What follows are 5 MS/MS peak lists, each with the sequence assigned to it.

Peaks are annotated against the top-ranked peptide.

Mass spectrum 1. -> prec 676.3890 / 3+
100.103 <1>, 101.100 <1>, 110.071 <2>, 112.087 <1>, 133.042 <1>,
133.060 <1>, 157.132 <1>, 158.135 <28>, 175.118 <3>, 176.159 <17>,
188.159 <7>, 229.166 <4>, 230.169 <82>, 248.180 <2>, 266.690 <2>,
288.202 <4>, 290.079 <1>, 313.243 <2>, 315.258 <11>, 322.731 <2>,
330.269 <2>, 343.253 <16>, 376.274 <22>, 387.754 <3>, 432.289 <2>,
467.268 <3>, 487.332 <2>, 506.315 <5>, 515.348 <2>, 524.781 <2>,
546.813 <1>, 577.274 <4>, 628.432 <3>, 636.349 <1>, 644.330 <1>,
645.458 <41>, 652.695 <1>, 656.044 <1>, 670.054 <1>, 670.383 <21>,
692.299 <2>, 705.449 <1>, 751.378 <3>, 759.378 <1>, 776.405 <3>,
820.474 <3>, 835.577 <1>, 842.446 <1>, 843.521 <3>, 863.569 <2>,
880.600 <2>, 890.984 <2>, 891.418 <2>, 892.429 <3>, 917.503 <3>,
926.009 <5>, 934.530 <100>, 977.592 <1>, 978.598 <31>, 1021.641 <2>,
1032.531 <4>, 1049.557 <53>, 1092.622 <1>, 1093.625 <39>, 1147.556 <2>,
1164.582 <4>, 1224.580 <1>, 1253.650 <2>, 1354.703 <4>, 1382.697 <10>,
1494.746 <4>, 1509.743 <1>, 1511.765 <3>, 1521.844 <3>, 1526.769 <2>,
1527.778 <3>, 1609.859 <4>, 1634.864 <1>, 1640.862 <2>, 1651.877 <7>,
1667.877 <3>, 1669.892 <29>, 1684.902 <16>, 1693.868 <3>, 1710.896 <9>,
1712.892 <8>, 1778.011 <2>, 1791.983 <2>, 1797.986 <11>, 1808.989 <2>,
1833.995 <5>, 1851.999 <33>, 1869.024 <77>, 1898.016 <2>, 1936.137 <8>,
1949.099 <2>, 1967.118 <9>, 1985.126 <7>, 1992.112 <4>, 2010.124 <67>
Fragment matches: 376.27 (y(1)) | 266.69 (y(2)(2+)) | 645.46 (y(3)) | 387.75 (y(4)(2+)) | 934.53 (y(5)) | 1049.56 (y(6)) | 1164.58 (y(7)) | 1521.84 (y(8)) | 1684.90 (y(9)) | 343.25 (b(1)) | 506.32 (b(2)) | 863.57 (b(3)) | 432.29 (b(3)(2+)) | 978.60 (b(4)) | 1093.63 (b(5)) | 1253.65 (b(6)) | 1382.70 (b(7)) | 1651.88 (b(9)) | 515.35 (y(2)-17) | 628.43 (y(3)-17) | 917.50 (y(5)-17) | 1032.53 (y(6)-17) | 1147.56 (y(7)-17) | 1667.88 (y(9)-17) | 1634.86 (b(9)-17) | 315.26 (a(1)) | 835.58 (a(3)) | 1354.70 (a(7)) | 670.38 (precursor-18(3+)) | 290.08 (int C(cam)E) | 636.35 (int YK(tmt)D) | 751.38 (int YK(tmt)DD) | 112.09 (immonium R-17) | 133.04 (immonium C(cam)) | 230.17 (tag ion)
Call: (tmt)-IYK(tmt)DDC(cam)ELRK(tmt)
ID confidence: 0.99
Other candidates: none

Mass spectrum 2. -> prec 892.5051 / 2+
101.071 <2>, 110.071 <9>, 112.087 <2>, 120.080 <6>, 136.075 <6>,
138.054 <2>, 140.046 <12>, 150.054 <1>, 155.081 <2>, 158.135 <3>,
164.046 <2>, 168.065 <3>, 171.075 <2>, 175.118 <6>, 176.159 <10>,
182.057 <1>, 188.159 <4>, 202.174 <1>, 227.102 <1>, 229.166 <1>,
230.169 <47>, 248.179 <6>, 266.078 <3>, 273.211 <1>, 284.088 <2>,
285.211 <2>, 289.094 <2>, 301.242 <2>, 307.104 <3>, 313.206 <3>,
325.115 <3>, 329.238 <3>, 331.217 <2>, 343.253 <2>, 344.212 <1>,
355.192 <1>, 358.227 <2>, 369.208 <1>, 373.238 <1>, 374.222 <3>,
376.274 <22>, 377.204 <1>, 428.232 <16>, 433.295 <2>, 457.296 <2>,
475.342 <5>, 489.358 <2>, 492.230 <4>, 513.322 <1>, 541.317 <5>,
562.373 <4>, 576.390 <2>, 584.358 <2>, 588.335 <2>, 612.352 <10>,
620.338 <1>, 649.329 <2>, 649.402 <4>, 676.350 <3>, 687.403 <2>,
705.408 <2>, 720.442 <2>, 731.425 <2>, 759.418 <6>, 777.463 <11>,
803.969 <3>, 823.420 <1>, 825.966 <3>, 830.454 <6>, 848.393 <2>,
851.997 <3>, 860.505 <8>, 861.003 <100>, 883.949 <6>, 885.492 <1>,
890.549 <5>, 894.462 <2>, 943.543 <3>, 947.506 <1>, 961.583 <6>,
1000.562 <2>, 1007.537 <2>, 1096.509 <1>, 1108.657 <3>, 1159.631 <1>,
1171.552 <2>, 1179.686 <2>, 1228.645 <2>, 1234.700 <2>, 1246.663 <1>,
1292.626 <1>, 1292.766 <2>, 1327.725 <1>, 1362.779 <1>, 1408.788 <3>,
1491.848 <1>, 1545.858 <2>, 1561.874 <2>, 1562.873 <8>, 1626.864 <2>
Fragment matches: 376.27 (y(1)) | 475.34 (y(2)) | 562.37 (y(3)) | 649.40 (y(4)) | 720.44 (y(5)) | 777.46 (y(6)) | 890.55 (y(7)) | 961.58 (y(8)) | 1108.66 (y(9)) | 1179.69 (y(10)) | 1292.77 (y(11)) | 377.20 (b(1)) | 492.23 (b(2)) | 676.35 (b(4)) | 823.42 (b(5)) | 894.46 (b(6)) | 1007.54 (b(7)) | 428.23 (b(2)-64) | 541.32 (b(3)-64) | 612.35 (b(4)-64) | 759.42 (b(5)-64) | 830.45 (b(6)-64) | 943.54 (b(7)-64) | 1000.56 (b(8)-64) | 860.51 (precursor-64(2+)) | 120.08 (immonium F) | 230.17 (tag ion)
Call: (tmt)-M(ox)DLAFALGASSVK(tmt)
ID confidence: 0.99
Other candidates: none

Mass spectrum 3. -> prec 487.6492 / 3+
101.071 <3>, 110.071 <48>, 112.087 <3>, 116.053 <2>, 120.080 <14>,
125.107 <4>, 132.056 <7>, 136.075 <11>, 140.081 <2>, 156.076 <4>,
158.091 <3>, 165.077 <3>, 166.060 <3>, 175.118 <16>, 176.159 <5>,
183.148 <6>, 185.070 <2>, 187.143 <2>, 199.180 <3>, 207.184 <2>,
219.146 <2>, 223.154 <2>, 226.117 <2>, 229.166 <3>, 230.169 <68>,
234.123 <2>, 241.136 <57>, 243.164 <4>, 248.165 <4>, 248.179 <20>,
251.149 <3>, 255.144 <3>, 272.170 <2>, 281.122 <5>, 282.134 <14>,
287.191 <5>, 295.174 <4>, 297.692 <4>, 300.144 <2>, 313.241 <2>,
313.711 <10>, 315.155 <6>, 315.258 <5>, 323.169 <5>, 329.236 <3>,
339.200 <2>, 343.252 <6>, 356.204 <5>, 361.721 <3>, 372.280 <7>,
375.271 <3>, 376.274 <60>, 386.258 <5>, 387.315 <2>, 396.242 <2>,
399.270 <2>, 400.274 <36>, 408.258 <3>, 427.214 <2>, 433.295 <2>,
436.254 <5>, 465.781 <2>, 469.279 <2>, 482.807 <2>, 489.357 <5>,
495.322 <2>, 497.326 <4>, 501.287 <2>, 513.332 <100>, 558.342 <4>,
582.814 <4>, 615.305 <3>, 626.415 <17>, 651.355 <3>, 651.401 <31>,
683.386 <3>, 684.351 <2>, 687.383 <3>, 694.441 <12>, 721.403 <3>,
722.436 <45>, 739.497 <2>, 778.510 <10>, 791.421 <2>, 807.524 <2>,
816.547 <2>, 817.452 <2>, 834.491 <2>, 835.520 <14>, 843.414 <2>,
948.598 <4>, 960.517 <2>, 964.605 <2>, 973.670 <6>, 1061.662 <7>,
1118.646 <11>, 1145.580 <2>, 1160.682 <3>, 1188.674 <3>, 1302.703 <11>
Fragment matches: 376.27 (y(1)) | 513.33 (y(2)) | 626.42 (y(3)) | 313.71 (y(3)(2+)) | 739.50 (y(4)) | 964.61 (y(7)) | 482.81 (y(7)(2+)) | 1061.66 (y(8)) | 287.19 (b(1)) | 400.27 (b(2)) | 497.33 (b(3)) | 651.40 (b(5)) | 722.44 (b(6)) | 835.52 (b(7)) | 948.60 (b(8)) | 495.32 (y(2)-18) | 372.28 (a(2)) | 694.44 (a(6)) | 807.52 (a(7)) | 223.15 (int LH-28) | 226.12 (int PGA) | 251.15 (int LH) | 323.17 (int PPGA) | 339.20 (int PGAI) | 436.25 (int PPGAI) | 110.07 (immonium H) | 230.17 (tag ion)
Call: (tmt)-GLPPGAILHK(tmt)
ID confidence: 0.99
Other candidates: none

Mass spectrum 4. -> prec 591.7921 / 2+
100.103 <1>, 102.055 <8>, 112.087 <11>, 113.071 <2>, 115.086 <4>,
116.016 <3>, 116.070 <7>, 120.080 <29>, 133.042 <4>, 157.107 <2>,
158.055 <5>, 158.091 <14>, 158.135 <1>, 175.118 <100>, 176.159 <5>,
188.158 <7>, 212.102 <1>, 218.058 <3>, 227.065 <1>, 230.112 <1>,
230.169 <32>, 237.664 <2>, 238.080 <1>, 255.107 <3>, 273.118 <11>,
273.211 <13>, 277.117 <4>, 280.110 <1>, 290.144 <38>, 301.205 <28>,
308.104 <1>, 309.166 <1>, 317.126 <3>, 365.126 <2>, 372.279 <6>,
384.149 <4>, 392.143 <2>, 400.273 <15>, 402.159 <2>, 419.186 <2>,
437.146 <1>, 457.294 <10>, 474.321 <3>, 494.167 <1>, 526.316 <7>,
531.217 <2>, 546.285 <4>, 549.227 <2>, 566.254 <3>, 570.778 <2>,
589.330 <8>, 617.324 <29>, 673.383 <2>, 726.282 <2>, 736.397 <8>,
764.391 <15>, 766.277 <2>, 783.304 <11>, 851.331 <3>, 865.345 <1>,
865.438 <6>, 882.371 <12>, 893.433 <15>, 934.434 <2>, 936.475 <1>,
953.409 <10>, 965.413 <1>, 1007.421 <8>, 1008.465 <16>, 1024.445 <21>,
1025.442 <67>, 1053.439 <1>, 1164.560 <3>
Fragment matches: 175.12 (y(1)) | 290.14 (y(2)) | 419.19 (y(3)) | 566.25 (y(4)) | 726.28 (y(5)) | 783.30 (y(6)) | 882.37 (y(7)) | 301.21 (b(1)) | 400.27 (b(2)) | 457.29 (b(3)) | 617.32 (b(4)) | 764.39 (b(5)) | 893.43 (b(6)) | 1008.47 (b(7)) | 157.11 (y(1)-18) | 158.09 (y(1)-17) | 273.12 (y(2)-17) | 402.16 (y(3)-17) | 549.23 (y(4)-17) | 766.28 (y(6)-17) | 865.35 (y(7)-17) | 273.21 (a(1)) | 372.28 (a(2)) | 589.33 (a(4)) | 736.40 (a(5)) | 865.44 (a(6)) | 218.06 (int GC(cam)) | 277.12 (int FE) | 280.11 (int C(cam)F-28) | 308.10 (int C(cam)F) | 317.13 (int VGC(cam)) | 365.13 (int GC(cam)F) | 392.14 (int FED) | 437.15 (int C(cam)FE) | 494.17 (int GC(cam)FE) | 102.06 (immonium E) | 112.09 (immonium R-17) | 120.08 (immonium F) | 133.04 (immonium C(cam)) | 230.17 (tag ion)
Call: (tmt)-AVGC(cam)FEDR
ID confidence: 0.99
Other candidates: none

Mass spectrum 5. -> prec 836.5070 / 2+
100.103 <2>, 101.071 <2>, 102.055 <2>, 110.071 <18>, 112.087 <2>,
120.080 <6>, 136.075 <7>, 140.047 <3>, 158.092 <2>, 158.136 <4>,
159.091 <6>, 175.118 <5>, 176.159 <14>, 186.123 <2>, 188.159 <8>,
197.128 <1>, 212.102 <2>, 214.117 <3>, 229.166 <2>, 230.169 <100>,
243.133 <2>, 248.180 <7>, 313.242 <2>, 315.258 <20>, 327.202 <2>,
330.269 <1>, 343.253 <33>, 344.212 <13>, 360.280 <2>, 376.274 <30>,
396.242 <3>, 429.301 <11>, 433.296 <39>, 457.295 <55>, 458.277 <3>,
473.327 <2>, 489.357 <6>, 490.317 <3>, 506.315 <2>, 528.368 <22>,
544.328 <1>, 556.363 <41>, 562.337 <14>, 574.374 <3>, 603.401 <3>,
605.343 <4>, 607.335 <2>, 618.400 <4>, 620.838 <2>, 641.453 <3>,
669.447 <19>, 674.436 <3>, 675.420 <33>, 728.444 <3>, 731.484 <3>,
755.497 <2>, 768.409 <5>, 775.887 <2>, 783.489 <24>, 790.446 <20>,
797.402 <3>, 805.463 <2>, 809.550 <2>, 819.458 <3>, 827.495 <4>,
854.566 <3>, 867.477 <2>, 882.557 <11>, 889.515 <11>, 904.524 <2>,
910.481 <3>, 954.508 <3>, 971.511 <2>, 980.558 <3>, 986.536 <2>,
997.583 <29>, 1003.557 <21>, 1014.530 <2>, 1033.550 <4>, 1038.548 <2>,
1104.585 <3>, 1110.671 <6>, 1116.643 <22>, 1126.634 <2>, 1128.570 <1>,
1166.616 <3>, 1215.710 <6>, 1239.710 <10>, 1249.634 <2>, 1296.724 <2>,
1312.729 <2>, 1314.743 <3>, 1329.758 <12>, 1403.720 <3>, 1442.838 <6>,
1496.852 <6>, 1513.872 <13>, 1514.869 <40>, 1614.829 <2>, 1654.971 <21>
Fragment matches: 376.27 (y(1)) | 433.30 (y(2)) | 562.34 (y(3)) | 675.42 (y(4)) | 790.45 (y(5)) | 889.52 (y(6)) | 1003.56 (y(7)) | 1116.64 (y(8)) | 1215.71 (y(9)) | 1329.76 (y(10)) | 343.25 (b(1)) | 457.30 (b(2)) | 556.36 (b(3)) | 669.45 (b(4)) | 783.49 (b(5)) | 882.56 (b(6)) | 997.58 (b(7)) | 1110.67 (b(8)) | 1239.71 (b(9)) | 1296.72 (b(10)) | 544.33 (y(3)-18) | 986.54 (y(7)-17) | 1312.73 (y(10)-17) | 980.56 (b(7)-17) | 315.26 (a(1)) | 429.30 (a(2)) | 528.37 (a(3)) | 641.45 (a(4)) | 755.50 (a(5)) | 854.57 (a(6)) | 827.50 (precursor-18(2+)) | 186.12 (int NV-28) | 214.12 (int NV) | 243.13 (int LE) | 327.20 (int NVL) | 102.06 (immonium E) | 230.17 (tag ion)
Call: (tmt)-LNVLNVDLEGK(tmt)
ID confidence: 0.99
Other candidates: none

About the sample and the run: Species of origin: Nematostella vectensis. The study defines the extracellular matrix proteome (matrisome) of the sea anemone Nematostella vectensis and how it changes across life stages. Decellularized mesoglea from planula larvae (3 dpf), primary polyps (10 dpf) and adults was analysed in biological triplicates by TMT9plex quantitative proteomics with high pH fractionation. Protein digestion was performed with trypsin. Data acquired on Q Exactive.